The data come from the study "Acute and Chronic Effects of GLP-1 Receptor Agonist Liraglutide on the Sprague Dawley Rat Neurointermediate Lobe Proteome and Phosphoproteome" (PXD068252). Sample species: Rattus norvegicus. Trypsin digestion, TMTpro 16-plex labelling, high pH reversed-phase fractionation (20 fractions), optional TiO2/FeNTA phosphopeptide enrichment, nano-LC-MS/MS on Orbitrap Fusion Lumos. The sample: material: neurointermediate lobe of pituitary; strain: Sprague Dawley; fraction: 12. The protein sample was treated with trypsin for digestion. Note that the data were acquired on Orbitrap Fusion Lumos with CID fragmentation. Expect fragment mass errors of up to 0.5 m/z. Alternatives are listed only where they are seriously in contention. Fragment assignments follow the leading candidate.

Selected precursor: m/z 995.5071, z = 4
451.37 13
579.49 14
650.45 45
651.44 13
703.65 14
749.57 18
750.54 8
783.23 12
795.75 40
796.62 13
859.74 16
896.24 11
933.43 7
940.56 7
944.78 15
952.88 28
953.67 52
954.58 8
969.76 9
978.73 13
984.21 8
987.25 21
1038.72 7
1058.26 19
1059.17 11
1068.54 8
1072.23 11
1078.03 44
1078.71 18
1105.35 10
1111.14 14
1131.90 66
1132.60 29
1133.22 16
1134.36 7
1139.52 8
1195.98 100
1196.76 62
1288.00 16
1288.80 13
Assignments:
451.37  y1
579.49  y2
650.45  y3
651.44  y3 isotope
703.65  y10^2+
749.57  y4
750.54  y4 isotope
783.23  b10^2+
795.75  y12^2+
859.74  y13^2+
896.24  b12^2+
933.43  y14^2+
952.88  b13^2+
1058.26  b15^2+
1131.90  b16^2+
1195.98  b17^2+
1288.00  b19^2+
Peptide candidates:
#1 [+304.2071]-FILDGWHEM[+15.9949]DPENPLFQPSPSMNNLVAQK[+304.2071] (fairly high)
Modifications: a TMTpro tag on the N-terminus, oxidation on M9 and a TMTpro tag on K29
Chemical formula: C167[13C]14H274N40[15N]4O52S2
Precursor error: +1.3 ppm
Cleavages seen: 11 of 28
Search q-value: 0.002
Residues whose order the peaks leave open: F1-D10, P11-E12, P14-L15, P18-S19, P20-L25